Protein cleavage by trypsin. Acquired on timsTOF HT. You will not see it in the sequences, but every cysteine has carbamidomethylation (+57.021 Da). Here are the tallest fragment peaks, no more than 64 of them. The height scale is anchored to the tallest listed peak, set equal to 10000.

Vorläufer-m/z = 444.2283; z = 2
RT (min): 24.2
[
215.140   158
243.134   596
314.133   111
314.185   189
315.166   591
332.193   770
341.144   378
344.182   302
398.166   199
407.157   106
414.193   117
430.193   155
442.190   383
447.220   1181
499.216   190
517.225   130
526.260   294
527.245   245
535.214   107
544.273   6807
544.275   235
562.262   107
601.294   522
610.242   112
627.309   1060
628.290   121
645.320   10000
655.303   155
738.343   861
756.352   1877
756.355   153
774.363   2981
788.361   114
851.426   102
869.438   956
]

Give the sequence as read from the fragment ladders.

Precursor: m/z 444.2283; charge: 2+; neutral mass: 886.442 Da.

Beginning at water plus a proton (19.018), read the y ions from the C-terminus:
y 332.193: +313.175 = residues not identified by this step
y 447.220: +115.027 = D
y 544.273: +97.053 = P
y 645.320: +101.047 = T
y 774.363: +129.043 = E
Spacing between the final y ion and MH+: 113.09 = L/I

With a proton (1.007) as the starting point, the b ladder from the N-terminus reads:
b2 243.134: +242.127 = a gap that could be E + L/I, or K + N
b3 344.182: +101.048 = T

Sequence with mass gaps: LETPD[313.175]. L stands for leucine or isoleucine, which have the same mass.

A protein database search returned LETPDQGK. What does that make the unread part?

Gap 313.175 -> QGK (313.175)
Total: 886.440 Da calculated, 886.442 Da from the precursor.

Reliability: firm
Marked peaks: a2 at 215.140; b2 at 243.134; internal TPD at 314.133; y3-H2O at 314.185; y3-NH3 at 315.166; y3 at 332.193; internal PDQ at 341.144; b3 at 344.182; internal PDQG at 398.166; y4-NH3 at 430.193; internal TPDQ at 442.190; y4 at 447.220; y5-H2O at 526.260; y5-NH3 at 527.245; y5 at 544.273; y6-H2O at 627.309; y6-NH3 at 628.290; y6 at 645.320; y7-H2O at 756.352; y7 at 774.363